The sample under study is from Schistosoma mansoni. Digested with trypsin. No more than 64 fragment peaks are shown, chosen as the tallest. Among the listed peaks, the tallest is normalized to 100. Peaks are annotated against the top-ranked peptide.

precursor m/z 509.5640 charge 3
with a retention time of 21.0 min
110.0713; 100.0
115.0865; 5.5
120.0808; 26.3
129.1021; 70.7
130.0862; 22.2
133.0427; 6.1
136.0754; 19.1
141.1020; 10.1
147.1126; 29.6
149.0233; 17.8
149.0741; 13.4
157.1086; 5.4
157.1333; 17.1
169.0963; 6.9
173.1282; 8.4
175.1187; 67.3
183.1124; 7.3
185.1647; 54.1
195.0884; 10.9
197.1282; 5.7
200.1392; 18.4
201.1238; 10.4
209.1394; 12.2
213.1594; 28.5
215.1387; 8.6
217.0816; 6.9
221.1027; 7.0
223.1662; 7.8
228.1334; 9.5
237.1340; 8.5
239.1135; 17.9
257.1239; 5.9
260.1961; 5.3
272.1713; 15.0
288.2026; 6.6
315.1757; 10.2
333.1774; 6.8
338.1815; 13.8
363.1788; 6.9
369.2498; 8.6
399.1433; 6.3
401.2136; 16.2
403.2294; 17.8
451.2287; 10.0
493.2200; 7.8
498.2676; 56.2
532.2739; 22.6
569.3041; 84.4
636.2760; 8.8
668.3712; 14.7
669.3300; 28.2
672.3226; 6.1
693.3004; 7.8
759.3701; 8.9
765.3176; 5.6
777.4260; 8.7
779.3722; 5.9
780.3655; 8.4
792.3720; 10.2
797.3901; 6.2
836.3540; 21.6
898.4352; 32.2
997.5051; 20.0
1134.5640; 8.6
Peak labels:
- 175.1187: y1 +R
- 403.2294: y3 +ID
- 532.2739: y4 +E
- 669.3300: y5 +H
- 797.3901: y6 +Q
- 898.4352: y7 +T
- 997.5051: y8 +V
- 1134.5640: y9 +H
- 157.1086: y1-H2O
- 779.3722: y6-H2O
- 780.3655: y6-NH3
- 338.1815: internal-THV
- 399.1433: internal-C[Carbamidomethyl]TH
- 110.0713: immonium H
- 133.0427: immonium C(cam)
Proposed peptides:
1. MC[Carbamidomethyl]THVTQHEIDR	99%
Mods: carbamidomethylation on C2; Precursor mass error: -4.2 ppm; Intensity explained: 31%; Cleavages seen: 8 of 11; Order taken from the database: M1-T3, I10-D11